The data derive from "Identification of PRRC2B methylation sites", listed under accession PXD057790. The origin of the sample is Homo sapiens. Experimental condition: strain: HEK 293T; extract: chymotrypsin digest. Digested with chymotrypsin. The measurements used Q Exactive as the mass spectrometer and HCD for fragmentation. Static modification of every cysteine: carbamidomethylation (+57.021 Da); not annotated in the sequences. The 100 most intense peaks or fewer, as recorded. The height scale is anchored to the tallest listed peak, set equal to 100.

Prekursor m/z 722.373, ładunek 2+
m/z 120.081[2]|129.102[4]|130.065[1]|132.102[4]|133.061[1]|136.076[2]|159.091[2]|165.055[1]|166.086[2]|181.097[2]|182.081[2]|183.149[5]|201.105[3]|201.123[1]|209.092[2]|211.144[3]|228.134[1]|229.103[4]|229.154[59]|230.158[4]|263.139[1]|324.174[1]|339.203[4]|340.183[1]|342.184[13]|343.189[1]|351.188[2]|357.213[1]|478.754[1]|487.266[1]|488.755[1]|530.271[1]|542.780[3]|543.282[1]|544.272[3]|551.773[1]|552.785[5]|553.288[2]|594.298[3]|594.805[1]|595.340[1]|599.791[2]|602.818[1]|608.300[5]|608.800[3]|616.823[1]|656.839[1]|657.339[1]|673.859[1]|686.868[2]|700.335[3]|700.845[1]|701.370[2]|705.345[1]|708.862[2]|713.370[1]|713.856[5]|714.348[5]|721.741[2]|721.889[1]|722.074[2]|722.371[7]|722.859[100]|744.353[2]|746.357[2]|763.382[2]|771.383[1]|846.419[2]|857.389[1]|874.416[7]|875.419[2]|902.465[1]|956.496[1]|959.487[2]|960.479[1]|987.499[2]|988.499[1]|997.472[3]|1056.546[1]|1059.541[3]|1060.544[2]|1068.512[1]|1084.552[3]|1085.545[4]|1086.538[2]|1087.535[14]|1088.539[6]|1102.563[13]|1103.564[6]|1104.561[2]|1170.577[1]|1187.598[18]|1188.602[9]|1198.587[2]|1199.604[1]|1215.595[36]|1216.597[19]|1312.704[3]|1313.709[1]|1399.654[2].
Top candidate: MPLPRYGSGQQPL
Assignment confidence: confident, 99%
Chemical formula: C64H102N18O18S
Intensity explained: 57%
Backbone bonds with an ion: 7 of 12
From protein: Protein PRRC2B (PRRC2B, Q5JSZ5)
Position in protein: 2078-2090
Taxon: Homo sapiens
Cleavage: one end was not made by the enzyme
Explained peaks:
229.154 y2
1215.595 b11
1216.597 b11 iso1
1187.598 a11
1087.535 b10
342.184 b3
1102.563 y10
1188.602 a11 iso1
722.371 precursor 2+
1103.564 y10 iso1
1088.539 b10 iso1
713.856 precursor-NH3 2+
608.300 b11 2+
1085.545 y10-NH3
132.102 y1
230.158 y2 iso1
229.103 b2
339.203 y3-H2O
1084.552 y10-H2O
1059.541 a10
211.144 y2-H2O
542.780 y10-H2O 2+
544.272 b10 2+
1312.704 y12
201.105 a2
608.800 b11 2+ iso1
136.076 imm. Y
987.499 y9-H2O
1104.561 y10 iso2
1060.544 a10 iso1
599.791 b11-NH3 2+
1313.709 y12 iso1
324.174 b3-H2O
340.183 y3-NH3
343.189 b3 iso1
595.340 b5
543.282 y10-H2O 2+ iso1
988.499 y9-H2O iso1
713.370 precursor-H2O 2+
357.213 y3